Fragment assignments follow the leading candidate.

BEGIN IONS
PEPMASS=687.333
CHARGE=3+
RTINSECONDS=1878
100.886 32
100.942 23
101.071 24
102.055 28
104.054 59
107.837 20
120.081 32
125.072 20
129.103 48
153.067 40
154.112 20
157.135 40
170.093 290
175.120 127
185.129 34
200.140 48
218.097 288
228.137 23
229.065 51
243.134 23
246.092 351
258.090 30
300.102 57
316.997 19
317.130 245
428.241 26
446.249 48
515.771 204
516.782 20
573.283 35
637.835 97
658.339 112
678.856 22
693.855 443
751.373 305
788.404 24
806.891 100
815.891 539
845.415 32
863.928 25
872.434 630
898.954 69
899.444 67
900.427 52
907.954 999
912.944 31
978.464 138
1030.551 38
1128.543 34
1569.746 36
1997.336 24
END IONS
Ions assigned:
- y1, 175.120
- y3, 446.249
- y6, 788.404
- y8(2+), 515.771
- y9(2+), 573.283
- y11(2+), 658.339
- y12(2+), 693.855
- y13(2+), 751.373
- y14(2+), 815.891
- y15(2+), 872.434
- y16(2+), 907.954
- b2, 246.092
- b3, 317.130
- y3-H2O, 428.241
- y7-H2O, 899.444
- y7-NH3, 900.427
- y9-NH3, 1128.543
- y14-H2O(2+), 806.891
- y15-NH3(2+), 863.928
- y16-H2O(2+), 898.954
- b2-NH3, 229.065
- b3-NH3, 300.102
- a2, 218.097
- int. AL-CO, 157.135
- int. AL, 185.129
- int. QV-CO, 200.140
- int. QV, 228.137
- int. LE, 243.134
- immonium Q, 101.071
- immonium E, 102.055
- immonium M, 104.054
Leading candidate: NMALEDAGLDLEQVDRDR
Match confidence: 99%
PTMs: none | Matched intensity: 83% | Protein match: 3-oxoacyl-[acyl-carrier-protein] synthase 2 (SAMN02745219_01232, A0A1M6EKQ5) | Cleavage: one end was not made by the enzyme

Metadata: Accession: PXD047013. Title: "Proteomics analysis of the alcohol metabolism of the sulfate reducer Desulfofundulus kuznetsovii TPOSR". Taxonomy: Desulfofundulus sp. TPOSR. Experimental condition: strain: TPOSR (DSM 110707); genome: GCF_011393055.1; material: cells; time: mid-exponential phase. Cleaved with trypsin. For these measurements the instrument was Orbitrap Exploris 480 and fragmentation was done by HCD.